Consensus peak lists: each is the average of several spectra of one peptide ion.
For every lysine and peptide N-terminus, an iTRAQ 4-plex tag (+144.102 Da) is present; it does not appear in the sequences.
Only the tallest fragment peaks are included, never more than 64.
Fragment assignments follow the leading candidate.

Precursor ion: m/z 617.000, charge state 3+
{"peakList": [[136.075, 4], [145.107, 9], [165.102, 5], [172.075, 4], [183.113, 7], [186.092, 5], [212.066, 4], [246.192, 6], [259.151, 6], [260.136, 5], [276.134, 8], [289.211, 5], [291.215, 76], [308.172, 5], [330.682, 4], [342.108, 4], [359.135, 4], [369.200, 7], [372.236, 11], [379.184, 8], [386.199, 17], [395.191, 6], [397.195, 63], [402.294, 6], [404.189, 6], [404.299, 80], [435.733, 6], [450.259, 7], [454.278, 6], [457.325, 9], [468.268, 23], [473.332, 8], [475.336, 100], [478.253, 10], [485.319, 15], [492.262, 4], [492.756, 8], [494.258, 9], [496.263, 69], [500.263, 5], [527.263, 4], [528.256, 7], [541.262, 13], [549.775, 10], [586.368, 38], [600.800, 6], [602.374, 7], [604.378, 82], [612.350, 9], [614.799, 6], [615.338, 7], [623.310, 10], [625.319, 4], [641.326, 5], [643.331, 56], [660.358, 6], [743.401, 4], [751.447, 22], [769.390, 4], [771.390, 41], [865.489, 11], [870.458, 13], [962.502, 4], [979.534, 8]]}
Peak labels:
y1 +K 291.215
y2 +L 404.299
y3 +A 475.336
y4 +E 604.378
y5 +F 751.447
y6 +N 865.489
y7 +N 979.534
b1 +D 260.136
b2 +H 397.195
b3 +V 496.263
b4 +F 643.331
b5 +Q 771.390
b5++ 386.199
b6 +V 870.458
b6++ 435.733
b7++ +N 492.756
b8++ +N 549.775
b9++ +F 623.310
y3-H2O 457.325
y4-H2O 586.368
y7-NH3 962.502
b2-H2O 379.184
b3-H2O 478.253
b4-H2O 625.319
b8-NH3++ 541.262
b9-NH3++ 614.799
a2 369.200
a3 468.268
a4 615.338
a5 743.401
int(FQ) 276.134
intact tag 145.107
Possible identities:
1) DHVFQVNNFEALK: 0.99
Modifications: only the fixed ones
Monoisotopic mass: 1847.9774 Da
Matched intensity: 81%
Bonds covered: 12 of 12
Order not fixed by the main ion series: none

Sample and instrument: The sample material stems from Plasmodium falciparum. How were the ions fragmented? By HCD.